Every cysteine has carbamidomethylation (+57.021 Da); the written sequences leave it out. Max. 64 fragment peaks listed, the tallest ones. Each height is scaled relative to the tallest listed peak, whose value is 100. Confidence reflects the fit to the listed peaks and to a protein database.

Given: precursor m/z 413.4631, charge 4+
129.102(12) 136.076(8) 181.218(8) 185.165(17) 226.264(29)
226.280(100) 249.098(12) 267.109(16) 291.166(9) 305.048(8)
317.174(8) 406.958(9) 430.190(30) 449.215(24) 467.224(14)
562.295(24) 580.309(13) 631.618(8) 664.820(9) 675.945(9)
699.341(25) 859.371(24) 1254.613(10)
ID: EHLSIVICGHVDSGK
Posterior probability: 90%
Other contenders: none found
PTMs: only the fixed ones
Chemical formula: C70H115N21O23S
Precursor mass error: +2.3 ppm
Explained intensity: 50%
Cleavages seen: 6 of 14
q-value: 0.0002
Observed mass: 1649.823 Da
Residues whose order the peaks leave open: E1-H2, L3-S4, V6-I7, G9-D12, S13-K15
Annotated peaks:
129.10,y1-H2O
249.10,b2-H2O
267.11,b2
291.17,y3
430.19,y8 2+
449.22,b4-H2O
467.22,b4
562.30,b5-H2O
580.31,b5
699.34,y7
859.37,y8
1254.61,y12-NH3

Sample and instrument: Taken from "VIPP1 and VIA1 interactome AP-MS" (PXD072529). The study's record names Synechocystis sp. PCC 6803 and Chlamydomonas reinhardtii. Conditions of this sample: extract: co-immunoprecipitation eluate, in-gel trypsin digest. The digesting enzyme was trypsin. Fragmentation = HCD.